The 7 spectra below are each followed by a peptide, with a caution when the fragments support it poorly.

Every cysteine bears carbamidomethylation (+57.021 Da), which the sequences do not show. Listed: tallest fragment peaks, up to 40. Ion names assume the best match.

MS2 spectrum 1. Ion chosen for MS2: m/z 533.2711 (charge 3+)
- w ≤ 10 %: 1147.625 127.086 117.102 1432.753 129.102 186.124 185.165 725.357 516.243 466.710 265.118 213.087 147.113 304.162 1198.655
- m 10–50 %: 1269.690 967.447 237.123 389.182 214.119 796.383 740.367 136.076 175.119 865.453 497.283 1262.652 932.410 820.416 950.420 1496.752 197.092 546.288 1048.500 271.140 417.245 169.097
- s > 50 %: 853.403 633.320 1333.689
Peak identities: imm Y 136.076, y1 175.119, a2 237.123, b2 265.118, y12-NH3++ 740.367, y9 1147.625, y10-CH4SO 1198.655, y10 1262.652, y11-CH4SO 1269.690, y11 1333.689, y12-CH4SO 1432.753, y12 1496.752
Candidates, best first: {"TYADVM(ox)REEALKR": 0.99}

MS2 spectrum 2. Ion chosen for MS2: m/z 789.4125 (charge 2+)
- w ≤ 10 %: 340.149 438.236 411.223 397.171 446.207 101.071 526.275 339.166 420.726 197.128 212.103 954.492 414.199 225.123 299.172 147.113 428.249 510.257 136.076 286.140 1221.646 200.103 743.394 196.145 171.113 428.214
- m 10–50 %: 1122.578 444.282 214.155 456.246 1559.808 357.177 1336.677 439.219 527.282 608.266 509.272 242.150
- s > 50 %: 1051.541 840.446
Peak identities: a1 101.071, y1 147.113, int. VA 171.113, int. PN 212.103, a2 214.155, b2-NH3 225.123, b2 242.150, int. DVA 286.140, b3-H2O 339.166, b3-NH3 340.149, b3 357.177, int. PPSD 397.171, y8++ 420.726, a4 428.249, b4-H2O 438.236, b4-NH3 439.219, y4 444.282, b4 456.246, b5-H2O 509.272, b5-NH3 510.257, y10++ 526.275, b5 527.282, int. PNPPSD 608.266, y7 743.394, y8 840.446, y9 954.492, y10 1051.541, y11 1122.578, y12 1221.646, y13 1336.677
Candidates, best first: {"QIDVAPNPPSDPTVK": 0.99}

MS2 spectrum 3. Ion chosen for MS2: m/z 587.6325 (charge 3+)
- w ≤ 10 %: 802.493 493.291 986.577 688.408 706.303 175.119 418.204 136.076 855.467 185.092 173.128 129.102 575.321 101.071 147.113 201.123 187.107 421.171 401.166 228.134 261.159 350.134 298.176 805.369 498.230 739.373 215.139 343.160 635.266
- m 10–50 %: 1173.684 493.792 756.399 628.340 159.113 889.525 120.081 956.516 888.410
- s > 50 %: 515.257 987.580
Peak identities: imm Q 101.071, imm Y 136.076, int. VT-CO 173.128, y1 175.119, int. VT 201.123, int. VQ 228.134, int. DYA 350.134, b4 401.166, y4 418.204, int. DYAA 421.171, y5-NH3 498.230, y5 515.257, y6 628.340, b6 635.266, b7 706.303, y7-NH3 739.373, y7 756.399, b8 805.369, y8 855.467, b9-H2O 888.410, y9 956.516
Candidates, best first: {"DGIDYAAVTVQLPGGER": 0.99}

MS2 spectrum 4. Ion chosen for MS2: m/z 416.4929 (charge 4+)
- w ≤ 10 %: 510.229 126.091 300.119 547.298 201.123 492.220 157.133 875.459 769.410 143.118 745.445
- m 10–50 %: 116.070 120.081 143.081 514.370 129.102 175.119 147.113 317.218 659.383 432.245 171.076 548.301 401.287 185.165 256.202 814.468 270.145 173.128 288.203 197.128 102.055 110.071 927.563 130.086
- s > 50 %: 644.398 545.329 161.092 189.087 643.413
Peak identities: imm E 102.055, imm H 110.071, y1-H2O 129.102, y1-NH3 130.086, y1 147.113, b5-H2O 492.220, b5 510.229, y8 927.563
Candidates, best first: {"HVDASILALKEPNKK": 0.60}

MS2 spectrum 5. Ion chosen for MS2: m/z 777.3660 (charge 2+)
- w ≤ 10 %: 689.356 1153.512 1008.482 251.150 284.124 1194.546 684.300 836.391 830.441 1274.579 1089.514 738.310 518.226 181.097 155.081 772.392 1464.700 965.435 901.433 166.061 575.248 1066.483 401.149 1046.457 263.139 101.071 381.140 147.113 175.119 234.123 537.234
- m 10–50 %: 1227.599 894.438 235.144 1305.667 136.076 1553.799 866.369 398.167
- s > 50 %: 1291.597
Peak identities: imm Y 136.076, y1 147.113, int. PG 155.081, a2 235.144, b2 263.139, int. PGE 284.124, int. PGEN 398.167, y4 537.234, y5 684.300, y7-CH4SO 830.441, y7 894.438, y8 1008.482, y10 1194.546, y11-CH4SO 1227.599, y11-NH3 1274.579, y11 1291.597
Candidates, best first: {"YVPGENPIFM(ox)NEK": 0.99}

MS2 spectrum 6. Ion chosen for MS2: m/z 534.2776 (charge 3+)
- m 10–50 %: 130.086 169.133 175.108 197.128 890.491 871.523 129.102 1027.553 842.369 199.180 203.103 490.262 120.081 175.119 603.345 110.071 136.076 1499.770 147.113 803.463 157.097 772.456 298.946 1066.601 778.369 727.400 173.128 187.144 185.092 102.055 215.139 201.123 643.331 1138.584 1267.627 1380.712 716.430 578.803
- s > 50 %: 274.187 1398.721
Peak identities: imm E 102.055, imm H 110.071, int. SL-CO 173.128, a2 175.108, y1 175.119, b2-H2O 185.092, int. TL-CO 187.144, int. TL-H2O 197.128, int. SL 201.123, b2 203.103, int. TL 215.139, y2 274.187, y4 490.262, y10++ 578.803, y5 603.345, y6 716.430, y7 803.463, y8 890.491, y9 1027.553, y10-H2O 1138.584, y11-H2O 1267.627, y12-H2O 1380.712, y12 1398.721, y13 1499.770
Candidates, best first: {"TTLEEHSSLITDVR": 0.99}

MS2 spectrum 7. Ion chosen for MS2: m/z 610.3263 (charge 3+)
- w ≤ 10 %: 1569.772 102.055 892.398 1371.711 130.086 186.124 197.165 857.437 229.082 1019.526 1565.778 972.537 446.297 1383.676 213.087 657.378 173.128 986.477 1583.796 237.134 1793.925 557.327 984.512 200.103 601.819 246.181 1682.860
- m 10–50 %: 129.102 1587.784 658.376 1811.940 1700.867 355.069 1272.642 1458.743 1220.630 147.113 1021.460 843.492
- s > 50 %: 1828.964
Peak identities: imm E 102.055, y1-H2O 129.102, y1-NH3 130.086, y1 147.113, int. GK 186.124, int. PD 213.087, y2 246.181, y4 446.297, b5 557.327, y6 658.376, y8 843.492, b8 857.437, y9 972.537, b9 986.477, y12 1272.642, y13 1371.711, b13 1383.676, y14 1458.743, b15-H2O 1565.778, y15-H2O 1569.772, b15 1583.796, y15 1587.784, b16 1682.860, y16 1700.867, parent 1828.964
Candidates, best first: {"KIESVGNEEGKPDVTVK": 0.99}

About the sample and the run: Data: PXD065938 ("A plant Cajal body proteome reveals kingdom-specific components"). Origin (species): Nicotiana benthamiana. For digestion, trypsin was used. The peak lists were processed by MaxQuant, which moves fragments of known charge to their 1+ m/z.